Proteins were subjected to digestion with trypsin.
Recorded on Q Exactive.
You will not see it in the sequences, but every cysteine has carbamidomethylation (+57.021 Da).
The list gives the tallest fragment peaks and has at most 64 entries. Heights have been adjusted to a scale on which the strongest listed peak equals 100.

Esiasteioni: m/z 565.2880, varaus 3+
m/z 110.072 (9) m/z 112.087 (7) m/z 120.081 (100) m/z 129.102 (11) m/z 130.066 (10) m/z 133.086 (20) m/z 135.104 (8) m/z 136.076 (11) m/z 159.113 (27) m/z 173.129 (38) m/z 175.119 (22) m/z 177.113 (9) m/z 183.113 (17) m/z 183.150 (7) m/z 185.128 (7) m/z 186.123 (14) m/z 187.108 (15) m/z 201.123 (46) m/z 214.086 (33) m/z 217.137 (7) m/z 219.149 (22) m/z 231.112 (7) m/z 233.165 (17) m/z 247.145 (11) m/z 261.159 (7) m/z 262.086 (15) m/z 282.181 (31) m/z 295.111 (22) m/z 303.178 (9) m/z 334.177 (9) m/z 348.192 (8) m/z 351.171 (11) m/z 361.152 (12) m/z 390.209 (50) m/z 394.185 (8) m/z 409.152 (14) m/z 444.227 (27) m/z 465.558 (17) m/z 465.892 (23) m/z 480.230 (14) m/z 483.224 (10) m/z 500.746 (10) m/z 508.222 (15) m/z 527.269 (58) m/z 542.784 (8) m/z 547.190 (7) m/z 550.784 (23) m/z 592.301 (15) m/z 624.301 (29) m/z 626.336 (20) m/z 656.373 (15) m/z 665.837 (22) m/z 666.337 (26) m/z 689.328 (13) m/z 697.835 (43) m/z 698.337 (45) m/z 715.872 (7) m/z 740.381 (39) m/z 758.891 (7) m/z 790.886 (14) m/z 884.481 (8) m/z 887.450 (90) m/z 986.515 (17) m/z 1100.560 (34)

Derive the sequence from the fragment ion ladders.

Precursor m/z = 565.2880, charge = 3+, neutral mass = 1692.842 Da.

For the y series, read from the C-terminus and start from water plus a proton (19.018):
y1 175.119: +156.101 = R
y2 303.178: +128.059 = Q
y3 390.209: +87.031 = S
y4 527.269: +137.060 = H
y5 626.336: +99.067 = V
y6 740.381: +114.045 = N
y7 887.450: +147.069 = F
y8 986.515: +99.065 = V
y9 1100.560: +114.045 = N
The gap from the last y ion to the whole peptide (MH+) is 593.29, which corresponds to a stretch that the mass alone does not identify

From these steps alone: (593.29 Da)NVFNVHSQR.

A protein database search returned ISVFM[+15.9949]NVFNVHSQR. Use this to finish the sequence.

593.29 Da is ISVFM[+15.9949], whose residues add up to 593.288.
Total: 1692.841 Da calculated, 1692.842 Da from the precursor.

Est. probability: 99%
Peak assignments: 175.119 is y(1) | 303.178 is y(2) | 390.209 is y(3) | 527.269 is y(4) | 626.336 is y(5) | 740.381 is y(6) | 887.450 is y(7) | 444.227 is y(7)^2+ | 986.515 is y(8) | 1100.560 is y(9) | 550.784 is y(9)^2+ | 624.301 is y(10)^2+ | 697.835 is y(11)^2+ | 465.558 is y(11)^3+ | 790.886 is y(13)^2+ | 201.123 is b(2) | 592.301 is y(10)-CH4SO^2+ | 665.837 is y(11)-CH4SO^2+ | 689.328 is y(11)-NH3^2+ | 758.891 is y(13)-CH4SO^2+ | 183.113 is b(2)-H2O | 282.181 is b(3)-H2O | 173.129 is a(2) | 159.113 is internal SV-CO | 187.108 is internal SV | 219.149 is internal VF-CO | 247.145 is internal VF | 262.086 is internal M[+15.9949]N | 295.111 is internal FM[+15.9949] | 334.177 is internal SVF | 361.152 is internal M[+15.9949]NV | 409.152 is internal FM[+15.9949]N | 508.222 is internal VFM[+15.9949]N | 110.072 is H immonium | 112.087 is R-NH3 immonium | 120.081 is F immonium | 465.892 is y(11)^3+ M+1 | 666.337 is y(11)-CH4SO^2+ M+1 | 698.337 is y(11)^2+ M+1